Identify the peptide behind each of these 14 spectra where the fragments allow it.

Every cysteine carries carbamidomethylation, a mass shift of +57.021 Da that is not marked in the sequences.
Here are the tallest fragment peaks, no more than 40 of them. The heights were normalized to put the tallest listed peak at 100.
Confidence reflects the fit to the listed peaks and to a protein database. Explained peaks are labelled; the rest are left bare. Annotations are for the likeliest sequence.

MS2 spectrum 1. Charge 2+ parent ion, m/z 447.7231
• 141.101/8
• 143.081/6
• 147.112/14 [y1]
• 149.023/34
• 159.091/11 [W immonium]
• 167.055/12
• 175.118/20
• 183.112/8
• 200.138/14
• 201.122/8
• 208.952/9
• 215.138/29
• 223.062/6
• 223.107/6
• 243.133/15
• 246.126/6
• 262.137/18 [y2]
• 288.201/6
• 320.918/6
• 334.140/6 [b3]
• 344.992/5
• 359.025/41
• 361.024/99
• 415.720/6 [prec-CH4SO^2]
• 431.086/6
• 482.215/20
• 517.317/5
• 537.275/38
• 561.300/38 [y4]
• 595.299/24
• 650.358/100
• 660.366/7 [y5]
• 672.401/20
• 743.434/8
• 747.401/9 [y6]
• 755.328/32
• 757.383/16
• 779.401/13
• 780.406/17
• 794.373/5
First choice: M[+15.9949]SVIWDK [good, 90%]
Precursor mass error: -0.0 ppm; Share of listed intensity explained: 14%; Cleavages seen: 5 of 6

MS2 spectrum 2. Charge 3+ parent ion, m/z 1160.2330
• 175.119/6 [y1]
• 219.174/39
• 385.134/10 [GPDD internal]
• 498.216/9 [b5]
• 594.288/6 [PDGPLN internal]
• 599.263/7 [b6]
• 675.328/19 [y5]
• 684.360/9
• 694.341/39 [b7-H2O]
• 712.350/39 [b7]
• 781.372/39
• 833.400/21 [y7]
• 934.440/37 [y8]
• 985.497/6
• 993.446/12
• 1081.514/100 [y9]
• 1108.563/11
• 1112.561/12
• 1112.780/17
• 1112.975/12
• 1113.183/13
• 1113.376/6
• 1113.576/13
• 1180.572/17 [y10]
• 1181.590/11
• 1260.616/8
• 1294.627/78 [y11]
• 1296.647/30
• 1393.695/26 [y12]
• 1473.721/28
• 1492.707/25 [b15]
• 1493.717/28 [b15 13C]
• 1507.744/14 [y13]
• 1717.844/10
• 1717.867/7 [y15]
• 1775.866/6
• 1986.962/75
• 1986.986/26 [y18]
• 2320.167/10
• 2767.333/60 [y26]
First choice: LGPDDTLPGPELSAEPDGPLNVNVFTSAEELER [good, 90%]
Precursor mass error: -0.5 ppm; Share of listed intensity explained: 61%; Cleavages seen: 14 of 32

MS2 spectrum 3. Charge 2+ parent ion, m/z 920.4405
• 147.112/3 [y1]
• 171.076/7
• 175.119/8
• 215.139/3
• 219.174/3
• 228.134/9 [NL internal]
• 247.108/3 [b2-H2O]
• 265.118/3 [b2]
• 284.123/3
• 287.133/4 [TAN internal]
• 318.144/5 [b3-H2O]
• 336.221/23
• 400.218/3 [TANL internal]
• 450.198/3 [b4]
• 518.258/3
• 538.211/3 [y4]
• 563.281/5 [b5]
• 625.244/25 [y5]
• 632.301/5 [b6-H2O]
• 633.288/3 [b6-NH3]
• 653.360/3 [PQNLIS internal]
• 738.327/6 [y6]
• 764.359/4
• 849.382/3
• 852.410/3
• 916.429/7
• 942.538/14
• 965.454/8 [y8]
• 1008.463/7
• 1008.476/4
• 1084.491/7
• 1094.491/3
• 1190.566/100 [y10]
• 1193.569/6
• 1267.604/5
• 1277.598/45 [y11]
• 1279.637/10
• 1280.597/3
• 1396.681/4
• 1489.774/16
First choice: YTANLSPQNLISCCAK [firm, 99%]
Precursor mass error: +0.5 ppm; Share of listed intensity explained: 62%; Cleavages seen: 9 of 15

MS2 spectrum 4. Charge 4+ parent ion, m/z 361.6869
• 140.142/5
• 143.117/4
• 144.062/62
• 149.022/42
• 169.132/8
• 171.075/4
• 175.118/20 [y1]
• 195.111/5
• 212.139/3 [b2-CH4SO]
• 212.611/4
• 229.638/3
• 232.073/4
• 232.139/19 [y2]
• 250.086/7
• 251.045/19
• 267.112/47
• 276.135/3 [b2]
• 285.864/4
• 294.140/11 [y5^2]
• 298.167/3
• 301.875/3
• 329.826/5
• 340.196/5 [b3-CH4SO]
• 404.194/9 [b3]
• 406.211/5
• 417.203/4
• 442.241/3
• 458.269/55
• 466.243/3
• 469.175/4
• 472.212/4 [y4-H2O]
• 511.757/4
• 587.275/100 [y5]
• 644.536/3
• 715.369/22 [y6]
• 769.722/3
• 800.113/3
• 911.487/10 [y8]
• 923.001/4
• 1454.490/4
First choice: M[+15.9949]KQEPVKPEEGR [firm, 99%]
Precursor mass error: -0.2 ppm; Share of listed intensity explained: 39%; Cleavages seen: 7 of 11

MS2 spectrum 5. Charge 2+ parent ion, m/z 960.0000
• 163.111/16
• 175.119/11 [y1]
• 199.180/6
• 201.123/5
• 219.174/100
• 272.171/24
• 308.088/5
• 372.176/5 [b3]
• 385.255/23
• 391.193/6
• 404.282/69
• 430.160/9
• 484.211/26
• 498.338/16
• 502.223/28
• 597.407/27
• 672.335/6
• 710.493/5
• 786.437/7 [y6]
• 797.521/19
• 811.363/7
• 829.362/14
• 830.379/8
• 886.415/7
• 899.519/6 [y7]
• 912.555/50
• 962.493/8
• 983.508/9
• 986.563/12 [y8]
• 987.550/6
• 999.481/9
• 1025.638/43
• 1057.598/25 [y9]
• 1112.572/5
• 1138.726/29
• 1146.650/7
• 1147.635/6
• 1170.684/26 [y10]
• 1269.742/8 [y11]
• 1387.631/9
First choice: EELMM[+15.9949]VLASLEQLQIR [tentative, 60%]; else EELM[+15.9949]MVLASLEQLQIR [speculative, 30%]

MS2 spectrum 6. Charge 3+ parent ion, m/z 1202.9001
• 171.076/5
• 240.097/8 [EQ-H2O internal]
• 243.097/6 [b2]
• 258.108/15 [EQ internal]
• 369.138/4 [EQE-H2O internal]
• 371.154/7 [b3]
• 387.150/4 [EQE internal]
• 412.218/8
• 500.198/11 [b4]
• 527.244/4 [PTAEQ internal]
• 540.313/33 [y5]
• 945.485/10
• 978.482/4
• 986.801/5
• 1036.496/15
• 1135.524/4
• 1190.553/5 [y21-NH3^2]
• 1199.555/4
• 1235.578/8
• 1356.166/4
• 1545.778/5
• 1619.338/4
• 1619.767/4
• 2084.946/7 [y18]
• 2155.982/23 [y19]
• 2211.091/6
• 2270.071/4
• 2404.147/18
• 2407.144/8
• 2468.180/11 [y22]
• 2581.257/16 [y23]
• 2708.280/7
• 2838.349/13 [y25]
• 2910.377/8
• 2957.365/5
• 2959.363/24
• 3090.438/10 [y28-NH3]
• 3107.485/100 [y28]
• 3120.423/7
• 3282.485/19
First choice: [+42.0106]-AEQEPTAEQLAQIAAENEEDEHSVNYKPPAQK [good, 90%]
Precursor mass error: +0.7 ppm; Share of listed intensity explained: 60%; Cleavages seen: 9 of 31

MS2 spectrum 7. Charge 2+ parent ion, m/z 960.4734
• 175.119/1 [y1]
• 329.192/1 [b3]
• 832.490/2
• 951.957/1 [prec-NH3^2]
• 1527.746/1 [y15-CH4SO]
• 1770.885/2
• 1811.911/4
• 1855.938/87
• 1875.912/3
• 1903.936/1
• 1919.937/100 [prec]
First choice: TARPFGIQAPGGTSQM[+15.9949]ER [tentative, 60%]

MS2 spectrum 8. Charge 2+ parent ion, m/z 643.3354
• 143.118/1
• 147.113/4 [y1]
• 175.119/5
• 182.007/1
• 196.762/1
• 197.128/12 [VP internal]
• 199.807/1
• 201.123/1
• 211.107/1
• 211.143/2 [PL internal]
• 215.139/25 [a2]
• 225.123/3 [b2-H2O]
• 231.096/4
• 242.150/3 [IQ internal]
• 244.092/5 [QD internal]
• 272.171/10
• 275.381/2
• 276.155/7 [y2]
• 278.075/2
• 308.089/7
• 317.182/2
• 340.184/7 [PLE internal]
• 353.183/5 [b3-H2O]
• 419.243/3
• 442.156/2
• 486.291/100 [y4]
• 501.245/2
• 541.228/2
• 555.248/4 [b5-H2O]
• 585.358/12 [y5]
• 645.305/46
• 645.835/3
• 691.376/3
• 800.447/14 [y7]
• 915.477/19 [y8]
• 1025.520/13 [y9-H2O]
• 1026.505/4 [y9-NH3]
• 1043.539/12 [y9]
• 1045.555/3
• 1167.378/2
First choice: EIQDSQVPLEK [firm, 99%]
Precursor mass error: +0.1 ppm; Share of listed intensity explained: 70%; Cleavages seen: 7 of 10

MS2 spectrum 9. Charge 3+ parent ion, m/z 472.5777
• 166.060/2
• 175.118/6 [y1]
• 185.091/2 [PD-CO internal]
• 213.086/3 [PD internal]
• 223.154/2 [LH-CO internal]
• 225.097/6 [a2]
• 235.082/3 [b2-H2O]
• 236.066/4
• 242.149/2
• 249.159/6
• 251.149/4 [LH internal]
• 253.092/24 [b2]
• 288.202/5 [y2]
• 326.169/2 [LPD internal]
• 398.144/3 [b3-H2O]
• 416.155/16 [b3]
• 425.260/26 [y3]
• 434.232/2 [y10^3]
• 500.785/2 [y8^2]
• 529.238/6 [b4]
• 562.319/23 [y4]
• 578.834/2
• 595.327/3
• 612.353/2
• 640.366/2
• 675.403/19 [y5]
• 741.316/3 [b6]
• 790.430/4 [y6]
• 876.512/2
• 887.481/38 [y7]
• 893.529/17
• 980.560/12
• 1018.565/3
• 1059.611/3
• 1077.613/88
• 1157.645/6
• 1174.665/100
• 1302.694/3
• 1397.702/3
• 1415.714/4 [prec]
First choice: DHYLPDLHHLR [firm, 99%]
Precursor mass error: +0.5 ppm; Share of listed intensity explained: 44%; Cleavages seen: 10 of 10

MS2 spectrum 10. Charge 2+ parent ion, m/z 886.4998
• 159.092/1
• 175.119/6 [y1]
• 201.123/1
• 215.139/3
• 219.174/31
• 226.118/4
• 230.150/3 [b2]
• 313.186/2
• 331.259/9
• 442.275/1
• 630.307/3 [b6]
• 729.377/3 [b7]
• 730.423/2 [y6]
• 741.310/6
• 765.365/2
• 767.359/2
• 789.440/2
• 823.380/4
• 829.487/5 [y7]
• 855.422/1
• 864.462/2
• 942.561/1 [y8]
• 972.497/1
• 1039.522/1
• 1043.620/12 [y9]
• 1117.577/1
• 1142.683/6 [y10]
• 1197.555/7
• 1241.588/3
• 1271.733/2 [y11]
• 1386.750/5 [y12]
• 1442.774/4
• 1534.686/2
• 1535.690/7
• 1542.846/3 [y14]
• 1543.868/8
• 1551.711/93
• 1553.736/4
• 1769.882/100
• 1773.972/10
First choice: TKGVDEVTIVNILTNR [good, 90%]
Precursor mass error: +0.6 ppm; Share of listed intensity explained: 14%; Cleavages seen: 9 of 15

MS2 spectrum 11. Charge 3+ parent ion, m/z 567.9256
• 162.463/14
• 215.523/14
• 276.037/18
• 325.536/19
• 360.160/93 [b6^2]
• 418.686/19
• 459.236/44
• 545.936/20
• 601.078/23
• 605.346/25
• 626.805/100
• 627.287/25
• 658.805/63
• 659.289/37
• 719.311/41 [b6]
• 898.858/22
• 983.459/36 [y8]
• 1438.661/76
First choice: ECGKPFHCPSAFHK [tentative, 60%]

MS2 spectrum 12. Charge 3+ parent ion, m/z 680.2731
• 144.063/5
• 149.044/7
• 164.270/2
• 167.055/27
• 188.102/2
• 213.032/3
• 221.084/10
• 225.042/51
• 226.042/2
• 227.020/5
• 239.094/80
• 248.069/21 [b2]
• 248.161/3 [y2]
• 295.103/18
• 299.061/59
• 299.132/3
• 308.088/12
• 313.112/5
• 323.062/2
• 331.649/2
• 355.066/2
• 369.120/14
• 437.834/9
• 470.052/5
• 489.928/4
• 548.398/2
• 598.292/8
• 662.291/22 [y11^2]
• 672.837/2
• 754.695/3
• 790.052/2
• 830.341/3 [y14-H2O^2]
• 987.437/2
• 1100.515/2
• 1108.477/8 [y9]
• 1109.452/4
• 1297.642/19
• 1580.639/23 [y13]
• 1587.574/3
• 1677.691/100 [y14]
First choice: SCNPPCSQPHSYCSETK [good, 90%]
Precursor mass error: -0.2 ppm; Share of listed intensity explained: 32%; Cleavages seen: 6 of 16

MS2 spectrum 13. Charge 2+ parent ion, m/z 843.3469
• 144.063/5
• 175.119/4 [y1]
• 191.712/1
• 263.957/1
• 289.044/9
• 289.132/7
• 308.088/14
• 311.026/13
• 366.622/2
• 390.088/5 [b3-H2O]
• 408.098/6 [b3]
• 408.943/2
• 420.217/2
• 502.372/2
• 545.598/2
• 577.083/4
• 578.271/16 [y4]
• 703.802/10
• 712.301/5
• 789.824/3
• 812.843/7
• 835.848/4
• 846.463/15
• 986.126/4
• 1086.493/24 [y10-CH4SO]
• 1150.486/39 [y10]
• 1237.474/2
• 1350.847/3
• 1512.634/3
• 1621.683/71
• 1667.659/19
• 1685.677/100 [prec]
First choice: CSCKPGVM[+15.9949]GDKCDR [good, 90%]
Precursor mass error: +0.2 ppm; Share of listed intensity explained: 48%; Cleavages seen: 4 of 13

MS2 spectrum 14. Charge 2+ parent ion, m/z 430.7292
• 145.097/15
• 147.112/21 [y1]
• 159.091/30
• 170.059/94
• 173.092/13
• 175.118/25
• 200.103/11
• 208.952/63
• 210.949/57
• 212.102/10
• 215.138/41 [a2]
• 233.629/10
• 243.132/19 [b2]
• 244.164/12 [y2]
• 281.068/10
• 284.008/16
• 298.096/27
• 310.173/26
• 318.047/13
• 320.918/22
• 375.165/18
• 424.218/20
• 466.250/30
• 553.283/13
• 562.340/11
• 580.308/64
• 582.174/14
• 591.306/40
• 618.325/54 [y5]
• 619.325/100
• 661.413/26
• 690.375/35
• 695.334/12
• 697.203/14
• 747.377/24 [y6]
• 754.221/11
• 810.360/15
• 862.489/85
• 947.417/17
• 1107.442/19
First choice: IEPNYPK [good, 90%]
Precursor mass error: -0.1 ppm; Share of listed intensity explained: 15%; Cleavages seen: 4 of 6

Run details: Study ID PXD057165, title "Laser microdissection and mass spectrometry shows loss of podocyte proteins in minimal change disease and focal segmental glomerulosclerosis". The sample is from Homo sapiens. Protease: trypsin. Instrument used: Q Exactive.